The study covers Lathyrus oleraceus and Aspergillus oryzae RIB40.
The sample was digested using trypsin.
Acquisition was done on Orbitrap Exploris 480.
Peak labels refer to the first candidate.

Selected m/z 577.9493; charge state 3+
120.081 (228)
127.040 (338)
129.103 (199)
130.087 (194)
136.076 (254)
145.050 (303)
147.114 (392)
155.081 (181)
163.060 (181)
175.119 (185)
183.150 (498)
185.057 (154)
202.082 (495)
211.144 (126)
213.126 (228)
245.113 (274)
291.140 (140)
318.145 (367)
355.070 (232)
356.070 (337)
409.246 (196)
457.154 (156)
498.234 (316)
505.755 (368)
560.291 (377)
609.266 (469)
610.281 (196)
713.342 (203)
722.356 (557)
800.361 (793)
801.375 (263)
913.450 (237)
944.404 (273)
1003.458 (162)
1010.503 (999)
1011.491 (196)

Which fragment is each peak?
175.12 y1 +R; 498.23 y4 +DAH; 713.34 y6 +TN; 800.36 y7 +S; 913.45 y8 +I; 1010.50 y9 +P; 505.76 y9^2; 155.08 b2 +PG; 318.15 b3 +Y; 609.27 b5 +YQ; 722.36 b6 +I; 183.15 int. IP-CO; 211.14 int. IP; 136.08 immonium Y

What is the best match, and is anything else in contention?
1. PGYYQIPISTNDAHR (99%)

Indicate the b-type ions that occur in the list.
b2, b3, b5 and b6.

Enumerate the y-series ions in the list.
y1, y4, y6, y7, y8 and y9.

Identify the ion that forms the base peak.
The peak at m/z 1010.503 is assigned to y9, which represents the last 9 residues (PISTNDAHR), charge 1+.

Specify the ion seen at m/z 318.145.
m/z 318.145 corresponds to b3, i.e. the first 3 residues (PGY), charge 1+.